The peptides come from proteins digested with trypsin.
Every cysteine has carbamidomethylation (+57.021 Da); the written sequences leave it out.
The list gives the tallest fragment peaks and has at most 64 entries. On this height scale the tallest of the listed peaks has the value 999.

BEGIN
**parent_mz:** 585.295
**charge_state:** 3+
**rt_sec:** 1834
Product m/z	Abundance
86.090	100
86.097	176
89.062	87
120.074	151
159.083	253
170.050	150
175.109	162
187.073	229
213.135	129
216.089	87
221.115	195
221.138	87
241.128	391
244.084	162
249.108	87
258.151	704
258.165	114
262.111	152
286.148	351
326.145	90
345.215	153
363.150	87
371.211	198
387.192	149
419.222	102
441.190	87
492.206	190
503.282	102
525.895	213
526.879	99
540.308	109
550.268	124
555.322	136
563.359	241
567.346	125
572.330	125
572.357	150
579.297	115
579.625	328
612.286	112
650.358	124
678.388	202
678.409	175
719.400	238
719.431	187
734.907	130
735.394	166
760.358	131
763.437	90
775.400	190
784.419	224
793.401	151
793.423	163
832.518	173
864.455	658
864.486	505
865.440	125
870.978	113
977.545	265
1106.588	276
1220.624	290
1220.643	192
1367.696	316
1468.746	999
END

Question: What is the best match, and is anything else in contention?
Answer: WVTFNEIADDFLKR
Confidence: 99%

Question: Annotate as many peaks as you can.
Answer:
* 86.097 = imm(L/I)
* 258.165 = a2
* 492.206 = internal-TFNE
* 563.359 = y4
* 579.297 = prec-H2O+++
* 579.625 = prec-NH3+++
* 678.388 = y5
* 775.400 = y6-H2O
* 784.419 = y13++
* 793.423 = y6
* 864.455 = y7
* 977.545 = y8
* 1106.588 = y9
* 1220.624 = y10
* 1367.696 = y11
* 1468.746 = y12

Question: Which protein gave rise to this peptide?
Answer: Peptidoglycan deacetylase (pgdA, O25080, Helicobacter pylori), residues 275 to 288.

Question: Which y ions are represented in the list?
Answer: y4, y5, y6, y7, y8, y9, y10, y11, y12 and y13.

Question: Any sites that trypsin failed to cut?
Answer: The sequence shows 1: after K13.